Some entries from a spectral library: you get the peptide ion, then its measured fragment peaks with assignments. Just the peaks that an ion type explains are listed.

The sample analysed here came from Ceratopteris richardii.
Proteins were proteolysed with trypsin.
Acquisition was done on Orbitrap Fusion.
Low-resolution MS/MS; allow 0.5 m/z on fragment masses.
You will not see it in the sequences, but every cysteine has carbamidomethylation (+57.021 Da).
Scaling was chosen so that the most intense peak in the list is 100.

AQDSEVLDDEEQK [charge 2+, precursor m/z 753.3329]
	513.31  34% [b5-H2O]
	531.13  21% [b5]
	630.29  14% [b6]
	648.12  27% [y5]
	653.90  13% [y11²⁺]
	744.20  100% [parent-H2O²⁺]
	763.22  25% [y6]
	764.38  9% [y6 isotope]
	876.39  60% [y7]
	877.37  25% [y7 isotope]
	975.55  36% [y8]
	976.67  27% [y8 isotope]
	1104.45  15% [y9]
	1191.43  25% [y10]
	1231.47  9% [b11]
Confidence: almost certain

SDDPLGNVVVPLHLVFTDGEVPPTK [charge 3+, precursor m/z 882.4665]
	442.12  24% [y4]
	682.08  10% [b7-NH3]
	699.13  6% [b7]
	727.14  6% [y7]
	728.72  7% [b14²⁺]
	777.01  62% [y14²⁺]
	781.21  10% [b8-NH3]
	798.27  11% [b8]
	825.43  100% [y15²⁺]
	842.43  5% [y8]
	851.88  9% [b16²⁺]
	924.53  39% [y17²⁺]
	925.28  21% [y9-H2O]
	943.30  6% [y9]
	959.91  5% [b18²⁺]
	973.95  16% [y18²⁺]
	979.25  14% [b10-NH3 or b19-H2O²⁺]
	996.25  23% [b10]
	997.34  12% [b10 isotope]
	1031.00  12% [y19²⁺]
	1059.55  28% [y20²⁺]
	1090.29  16% [y10]
	1091.35  14% [y10 isotope]
	1093.45  10% [b11]
	1094.45  5% [b11 isotope]
	1102.56  17% [b21²⁺]
	1164.61  18% [y22²⁺]
	1189.36  5% [y11]
	1222.19  6% [y23²⁺]
Confidence: almost certain

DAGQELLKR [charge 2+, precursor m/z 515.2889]
	303.14  8% [y2]
	372.15  27% [b4]
	416.16  11% [y3]
	422.22  59% [y7²⁺]
	457.76  100% [y8²⁺]
	505.81  99% [parent-H2O²⁺]
	529.15  17% [y4]
	843.34  23% [y7]
Confidence: almost certain

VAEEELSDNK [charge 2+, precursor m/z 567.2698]
	171.12  8% [b2]
	261.15  20% [y2]
	300.20  9% [b3]
	376.23  21% [y3]
	429.27  17% [b4]
	446.21  13% [y4-NH3]
	463.21  69% [y4]
	464.33  18% [y4 isotope]
	473.32  13% [y8-H2O²⁺]
	482.33  23% [y8²⁺]
	517.83  14% [y9²⁺]
	540.33  9% [b5-H2O]
	576.28  32% [y5]
	577.32  7% [y5 isotope]
	643.34  6% [a6]
	671.35  46% [b6]
	672.35  11% [b6 isotope]
	705.31  36% [y6]
	706.40  13% [y6 isotope]
	740.31  6% [b7-H2O]
	758.32  13% [b7]
	834.33  50% [y7]
	835.38  17% [y7 isotope]
	873.30  23% [b8]
	874.32  11% [b8 isotope]
	945.35  7% [y8-H2O]
	963.41  100% [y8]
	964.39  48% [y8 isotope]
	987.36  8% [b9]
	1034.41  21% [y9]
	1035.42  10% [y9 isotope]
Confidence: almost certain

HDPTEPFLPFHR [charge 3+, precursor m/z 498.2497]
	253.16  8% [b2]
	278.68  34% [y4²⁺]
	335.22  12% [y5²⁺]
	339.14  13% [b6²⁺]
	412.79  15% [b7²⁺]
	457.40  35% [y7²⁺]
	459.18  6% [y3]
	469.34  29% [b8²⁺]
	556.28  100% [y4]
	557.28  40% [y4 isotope]
	580.18  29% [b5]
	581.12  11% [b5 isotope]
	591.48  26% [b10²⁺]
	620.97  31% [y10²⁺]
	669.34  15% [y5]
	670.33  6% [y5 isotope]
	824.31  46% [b7]
	825.23  21% [b7 isotope]
	937.42  11% [b8]
	938.38  8% [b8 isotope]
Confidence: almost certain

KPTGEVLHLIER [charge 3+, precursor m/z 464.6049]
	175.03  2% [y1]
	334.23  14% [y5²⁺]
	417.22  13% [y3]
	418.14  3% [y3 isotope]
	421.83  16% [y11³⁺]
	431.80  12% [b8²⁺]
	458.65  30% [parent-H2O³⁺]
	530.21  19% [y4]
	531.17  6% [y4 isotope]
	533.26  6% [y9²⁺]
	583.84  18% [y10²⁺]
	612.14  4% [b6]
	632.34  100% [y11²⁺]
	667.20  9% [y5]
	668.24  3% [y5 isotope]
	725.23  6% [b7]
	726.11  3% [b7 isotope]
	780.26  3% [y6]
Confidence: almost certain